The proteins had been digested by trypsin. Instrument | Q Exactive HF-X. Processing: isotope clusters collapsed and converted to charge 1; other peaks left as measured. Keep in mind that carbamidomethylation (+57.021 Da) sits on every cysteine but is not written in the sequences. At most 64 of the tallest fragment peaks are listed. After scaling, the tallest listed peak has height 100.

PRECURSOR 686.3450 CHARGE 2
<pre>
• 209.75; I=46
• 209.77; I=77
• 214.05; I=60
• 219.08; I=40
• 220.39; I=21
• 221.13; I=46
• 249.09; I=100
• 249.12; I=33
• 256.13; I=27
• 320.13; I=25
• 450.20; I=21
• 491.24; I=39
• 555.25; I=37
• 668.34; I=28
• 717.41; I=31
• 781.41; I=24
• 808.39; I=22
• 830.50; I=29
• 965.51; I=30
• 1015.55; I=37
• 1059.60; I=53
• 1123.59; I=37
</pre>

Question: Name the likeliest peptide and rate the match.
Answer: TM[Oxidation]ASALLISSSM[Oxidation]K
Conf.: high, 99%

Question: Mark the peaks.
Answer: 249.09 -> b2; 256.13 -> b3-CH4SO; 320.13 -> b3; 450.20 -> y4-H2O; 555.25 -> y5; 668.34 -> y6; 717.41 -> y7-CH4SO; 781.41 -> y7; 830.50 -> y8-CH4SO; 965.51 -> y9; 1059.60 -> y11-CH4SO; 1123.59 -> y11

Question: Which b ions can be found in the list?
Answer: b2 and b3.

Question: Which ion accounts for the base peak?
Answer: It is b2 at m/z 249.09: the first 2 residues (TM), charge 1+.